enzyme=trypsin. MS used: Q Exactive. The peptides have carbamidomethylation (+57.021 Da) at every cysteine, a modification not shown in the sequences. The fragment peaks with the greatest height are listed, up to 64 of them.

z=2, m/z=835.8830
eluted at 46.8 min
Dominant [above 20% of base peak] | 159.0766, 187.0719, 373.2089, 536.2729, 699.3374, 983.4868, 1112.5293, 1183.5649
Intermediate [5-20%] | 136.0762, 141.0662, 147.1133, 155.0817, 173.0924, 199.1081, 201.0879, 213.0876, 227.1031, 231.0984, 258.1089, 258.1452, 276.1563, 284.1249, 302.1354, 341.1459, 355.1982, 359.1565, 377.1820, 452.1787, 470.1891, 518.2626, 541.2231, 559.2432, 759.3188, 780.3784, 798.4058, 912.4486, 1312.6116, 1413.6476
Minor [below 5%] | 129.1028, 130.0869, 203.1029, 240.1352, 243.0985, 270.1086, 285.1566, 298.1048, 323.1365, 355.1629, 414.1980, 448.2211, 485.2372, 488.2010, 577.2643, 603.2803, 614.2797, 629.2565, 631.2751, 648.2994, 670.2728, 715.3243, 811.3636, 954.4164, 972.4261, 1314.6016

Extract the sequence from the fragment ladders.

The 2+ precursor at m/z 835.8830 corresponds to a neutral mass of 1669.751 Da.

y series (read from the C-terminus; start 19.018, water plus a proton):
y1 147.1133: +128.0955 = K
y2 276.1563: +129.0430 = E
y3 373.2089: +97.0526 = P
y4 536.2729: +163.0640 = Y
y5 699.3374: +163.0645 = Y
y6 798.4058: +99.0684 = V
y7 912.4486: +114.0428 = N
y8 983.4868: +71.0382 = A
y9 1112.5293: +129.0425 = E
y10 1183.5649: +71.0356 = A
y11 1312.6116: +129.0467 = E
y12 1413.6476: +101.0360 = T
Remaining mass between the last y ion and MH+: 257.11 = perhaps A + W, or E + Q (order unknown)

Beginning at a proton (1.007), read the b ions from the N-terminus:
b ion 187.0719: +186.0646 = perhaps W, or A + D, or E + G (order unknown)
b ion 258.1089: +71.0370 = A
b ion 359.1565: +101.0476 = T
b ion 488.2010: +129.0445 = E
b ion 559.2432: +71.0422 = A
b ion 759.3188: +200.0756 = perhaps A + E (order unknown)
b ion 972.4261: +213.1073 = perhaps G + R, or N + V (order unknown)

These steps get as far as (186.0646 Da)ATEAEANVYYPEK, leaving the gaps open.

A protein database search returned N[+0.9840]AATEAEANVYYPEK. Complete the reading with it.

The gap of 186.0646 is N[+0.9840]A, calculated 186.064.
Total: 1669.747 Da calculated, 1669.751 Da from the precursor.

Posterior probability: 99%
Explained peaks: 129.10 y1-18 | 130.09 y1-17 | 136.08 imm(Y) | 147.11 y1 | 155.08 AT-18 internal | 159.08 a2 | 173.09 AT internal | 187.07 b2 | 199.11 PE-28 internal | 201.09 EA internal | 203.10 TE-28 internal | 213.09 TE-18 internal | 227.10 PE internal | 231.10 TE internal | 258.11 b3 | 258.15 y2-18 | 276.16 y2 | 284.12 ATE-18 internal | 285.16 ANV internal | 302.14 ATE internal | 341.15 b4-18 | 355.20 y3-18 | 359.16 b4 | 373.21 y3 | 377.18 NVY internal | 414.20 EANV internal | 448.22 ANVY internal | 470.19 b5-18 | 488.20 b5 | 518.26 y4-18 | 536.27 y4 | 541.22 b6-18 | 559.24 b6 | 648.30 y11-17^2+ | 670.27 b7-18 | 699.34 y5 | 759.32 b8 | 798.41 y6 | 912.45 y7 | 954.42 b10-18 | 972.43 b10 | 983.49 y8 | 1112.53 y9 | 1183.56 y10 | 1312.61 y11 | 1413.65 y12